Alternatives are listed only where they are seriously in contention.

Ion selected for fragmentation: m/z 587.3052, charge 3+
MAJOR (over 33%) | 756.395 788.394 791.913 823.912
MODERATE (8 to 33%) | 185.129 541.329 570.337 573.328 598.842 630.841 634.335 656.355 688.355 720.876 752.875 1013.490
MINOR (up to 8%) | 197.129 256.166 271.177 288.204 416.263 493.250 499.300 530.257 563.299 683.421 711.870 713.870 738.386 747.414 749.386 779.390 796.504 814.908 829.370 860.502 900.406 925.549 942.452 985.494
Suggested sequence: LAAEDDRELIAM[Oxidation]QLR (prob. 0.99)
Formula: C73H126N22O26S
Calculated monoisotopic mass: 1758.8934 Da
Precursor error: +0.2 ppm
Matched intensity: 95%
Bonds covered: 12 of 14
Source protein: Cell division protein FtsZ (ftsZ, Q8KGD8)
Protein positions: 86-100
Taxon: Chlorobaculum tepidum
Fragment ions: 756.40 (y13-CH4SO^2+) | 788.39 (y13^2+) | 791.91 (y14-CH4SO^2+) | 823.91 (y14^2+) | 185.13 (b2) | 598.84 (y10-CH4SO^2+) | 630.84 (y10^2+) | 720.88 (y12-CH4SO^2+) | 634.34 (y5) | 656.36 (y11-CH4SO^2+) | 688.36 (y11^2+) | 570.34 (y5-CH4SO) | 541.33 (y9-CH4SO^2+) | 752.88 (y12^2+) | 1013.49 (b9) | 573.33 (y9^2+) | 900.41 (b8) | 683.42 (y6-CH4SO) | 747.41 (y6) | 499.30 (y4-CH4SO) | 563.30 (y4) | 985.49 (a9) | 925.55 (y8-CH4SO) | 814.91 (y14-H2O^2+) | 256.17 (b3) | 416.26 (y3) | 796.50 (y7-CH4SO) | 288.20 (y2) | 779.39 (y13-H2O^2+) | 860.50 (y7) | 271.18 (y2-NH3)

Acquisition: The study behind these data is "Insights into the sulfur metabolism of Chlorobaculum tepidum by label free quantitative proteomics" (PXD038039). Origin (species): Chlorobaculum tepidum TLS. Conditions of this sample: material: extracellular sulfur globules; time: 20 hours post incubation. Cleavage enzyme: trypsin. These are HCD spectra.